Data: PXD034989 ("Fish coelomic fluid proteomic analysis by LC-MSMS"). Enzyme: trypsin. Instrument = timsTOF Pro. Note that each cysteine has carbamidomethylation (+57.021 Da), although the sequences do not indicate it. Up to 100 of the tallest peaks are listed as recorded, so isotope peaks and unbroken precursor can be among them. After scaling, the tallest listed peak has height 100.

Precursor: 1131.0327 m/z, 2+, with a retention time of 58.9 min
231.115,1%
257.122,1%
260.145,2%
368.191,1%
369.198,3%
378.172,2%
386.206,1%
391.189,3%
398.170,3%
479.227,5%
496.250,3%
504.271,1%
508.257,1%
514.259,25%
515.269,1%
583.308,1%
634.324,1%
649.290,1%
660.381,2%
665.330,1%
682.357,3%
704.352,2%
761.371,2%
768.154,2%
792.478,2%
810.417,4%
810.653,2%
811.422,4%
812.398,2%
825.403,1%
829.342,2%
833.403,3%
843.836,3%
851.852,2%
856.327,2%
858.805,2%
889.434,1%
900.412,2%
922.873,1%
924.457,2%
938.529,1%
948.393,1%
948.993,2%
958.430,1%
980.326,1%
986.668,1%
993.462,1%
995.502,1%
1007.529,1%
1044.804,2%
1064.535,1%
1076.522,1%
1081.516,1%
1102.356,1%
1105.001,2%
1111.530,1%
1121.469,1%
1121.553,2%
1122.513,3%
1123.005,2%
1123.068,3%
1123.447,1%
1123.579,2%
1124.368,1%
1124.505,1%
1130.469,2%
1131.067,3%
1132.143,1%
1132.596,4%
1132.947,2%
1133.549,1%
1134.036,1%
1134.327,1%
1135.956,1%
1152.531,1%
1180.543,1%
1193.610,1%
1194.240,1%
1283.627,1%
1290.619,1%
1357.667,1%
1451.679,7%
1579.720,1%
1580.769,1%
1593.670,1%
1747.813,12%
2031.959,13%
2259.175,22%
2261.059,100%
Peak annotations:
* 391.189 = y3
* 398.170 = b4-NH3
* 496.250 = b5-H2O
* 504.271 = y4
* 514.259 = b5
* 665.330 = b7-NH3
* 682.357 = b7
* 704.352 = y6
* 810.417 = b8
* 811.422 = b8+i
* 833.403 = y7
* 1081.516 = b11
* 1122.513 = prec-NH3^2
* 1123.005 = prec-NH3^2+i
* 1180.543 = y10
* 1451.679 = y13
* 1579.720 = y14
* 1747.813 = y16
* 2031.959 = y19
* 2261.059 = prec
Candidate sequences:
- TQQGVPAQPSSFEAEAELDTR 90%
Molecular formula: C95H149N27O37; Theoretical neutral mass: 2260.0608 Da; Mass error: -4.4 ppm; Share of listed intensity explained: 61%; Backbone bonds with an ion: 9 of 20; Observed mass: 2260.051 Da; Order taken from the database: T1-Q2, Q3-V5, P6-A7, P9-S11, F12-A14, A16-E17, D19-R21